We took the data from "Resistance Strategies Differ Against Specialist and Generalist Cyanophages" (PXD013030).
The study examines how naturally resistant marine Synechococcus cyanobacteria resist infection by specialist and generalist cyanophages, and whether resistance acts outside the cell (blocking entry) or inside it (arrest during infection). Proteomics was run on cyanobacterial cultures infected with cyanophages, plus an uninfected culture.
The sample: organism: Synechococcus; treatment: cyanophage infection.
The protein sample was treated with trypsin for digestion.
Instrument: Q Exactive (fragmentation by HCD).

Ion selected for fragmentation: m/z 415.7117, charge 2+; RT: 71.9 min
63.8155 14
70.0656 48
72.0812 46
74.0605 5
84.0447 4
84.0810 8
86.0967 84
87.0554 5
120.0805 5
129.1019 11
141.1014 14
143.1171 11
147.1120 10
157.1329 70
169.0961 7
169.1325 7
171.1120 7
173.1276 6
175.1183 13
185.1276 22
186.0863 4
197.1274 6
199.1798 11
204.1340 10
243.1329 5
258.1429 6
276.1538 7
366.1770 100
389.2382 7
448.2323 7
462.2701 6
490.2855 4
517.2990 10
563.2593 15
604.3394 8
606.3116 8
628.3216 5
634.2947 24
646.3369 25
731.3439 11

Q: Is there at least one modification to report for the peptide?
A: Affirmative: carbamidomethylation on C6.

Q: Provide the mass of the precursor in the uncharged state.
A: Result 829.409 Da; calc: (m/z − 1.00728) × 2.

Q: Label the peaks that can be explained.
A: 175.1183 (y1 +R), 448.2323 (y3 +LC[Carbamidomethyl]), 563.2593 (y4 +D), 634.2947 (y5 +A), 731.3439 (y6 +P), 366.1770 (y6++), 197.1274 (b2 +VP), 169.1325 (a2), 141.1014 (int(PA-CO)), 169.0961 (int(PA)), 70.0656 (immonium P), 72.0812 (immonium V), 86.0967 (immonium L/I)

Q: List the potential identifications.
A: VPADLC[Carbamidomethyl]R (confidence 0.99)

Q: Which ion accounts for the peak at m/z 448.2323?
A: m/z: 448.2323 | Ion: y3 | Description: the last 3 residues (LCR), charge 1+

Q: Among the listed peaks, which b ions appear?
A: b2.

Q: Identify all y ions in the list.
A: y1, y3, y4, y5 and y6.

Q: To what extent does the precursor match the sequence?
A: m/z (calc) = 415.7131; error = -3.3 ppm.